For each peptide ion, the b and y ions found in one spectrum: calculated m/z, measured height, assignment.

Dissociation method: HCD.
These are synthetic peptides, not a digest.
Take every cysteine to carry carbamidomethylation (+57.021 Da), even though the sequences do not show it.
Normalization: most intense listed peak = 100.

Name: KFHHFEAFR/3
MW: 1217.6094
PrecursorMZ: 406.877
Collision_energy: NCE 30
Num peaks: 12
175.119 24 y1
275.648 4 b4^2
322.187 9 y2
393.224 56 y3
403.701 70 y6^2
413.230 12 b3
472.230 44 y7^2
522.267 72 y4
545.765 25 y8^2
550.288 9 b4
669.336 100 y5
806.394 96 y6

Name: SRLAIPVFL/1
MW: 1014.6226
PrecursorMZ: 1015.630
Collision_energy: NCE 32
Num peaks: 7
244.140 20 b2
279.170 37 y2
428.262 38 b4
475.292 100 y4
541.346 86 b5
737.467 15 b7
884.535 29 b8

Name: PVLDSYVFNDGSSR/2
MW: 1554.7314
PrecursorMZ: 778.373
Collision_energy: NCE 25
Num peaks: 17
197.128 85 b2
310.213 38 b3
406.204 23 y4
425.239 62 b4
512.271 15 b5
521.231 8 y5
635.274 31 y6
675.335 31 b6
680.312 8 y12^2
774.403 31 b7
782.343 100 y7
881.411 69 y8
921.472 8 b8
1044.474 38 y9
1131.506 46 y10
1246.533 54 y11
1359.618 92 y12

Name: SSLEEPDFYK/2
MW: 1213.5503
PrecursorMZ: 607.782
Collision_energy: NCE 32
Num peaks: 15
147.113 10 y1
175.071 23 b2
288.155 8 b3
310.176 19 y2
335.166 4 y5^2
417.198 5 b4
457.245 25 y3
520.750 2 y8^2
546.241 1 b5
572.271 7 y4
669.324 100 y5
798.367 38 y6
927.409 63 y7
1040.494 21 y8
1127.526 2 y9

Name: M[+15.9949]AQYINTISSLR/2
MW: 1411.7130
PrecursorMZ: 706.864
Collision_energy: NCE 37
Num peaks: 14
175.119 28 y1
219.080 33 b2
288.203 5 y2
347.138 75 b3
375.235 11 y3
462.267 32 y4
510.202 12 b4
575.351 23 y5
676.399 25 y6
790.442 97 y7
903.526 85 y8
1066.589 100 y9
1194.648 39 y10
1265.685 11 y11